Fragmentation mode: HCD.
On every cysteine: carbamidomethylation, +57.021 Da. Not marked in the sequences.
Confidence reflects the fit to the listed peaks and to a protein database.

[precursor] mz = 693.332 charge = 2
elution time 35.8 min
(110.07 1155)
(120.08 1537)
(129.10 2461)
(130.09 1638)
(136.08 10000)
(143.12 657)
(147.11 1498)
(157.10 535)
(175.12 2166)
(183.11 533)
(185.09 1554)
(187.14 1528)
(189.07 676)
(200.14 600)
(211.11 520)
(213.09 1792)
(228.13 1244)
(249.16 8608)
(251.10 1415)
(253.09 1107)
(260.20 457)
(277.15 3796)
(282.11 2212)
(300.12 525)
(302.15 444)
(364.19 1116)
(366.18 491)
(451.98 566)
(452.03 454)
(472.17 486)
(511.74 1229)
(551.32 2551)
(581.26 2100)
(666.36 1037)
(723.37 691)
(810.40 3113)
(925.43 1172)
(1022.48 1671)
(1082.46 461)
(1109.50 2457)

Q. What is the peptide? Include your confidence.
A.
- IYSPDSGDGSFLK, firm, 99%

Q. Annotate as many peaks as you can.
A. 120.08 imm. F, 129.10 y1-H2O, 130.09 y1-NH3, 136.08 imm. Y, 147.11 y1, 157.10 SP-CO internal, 185.09 SP internal, 213.09 PD internal, 249.16 a2, 251.10 YS internal, 260.20 y2, 277.15 b2, 282.11 SPD-H2O internal, 300.12 SPD internal, 364.19 b3, 472.17 PDSGD internal, 511.74 y10(2+), 551.32 y5, 723.37 y7, 810.40 y8, 925.43 y9, 1022.48 y10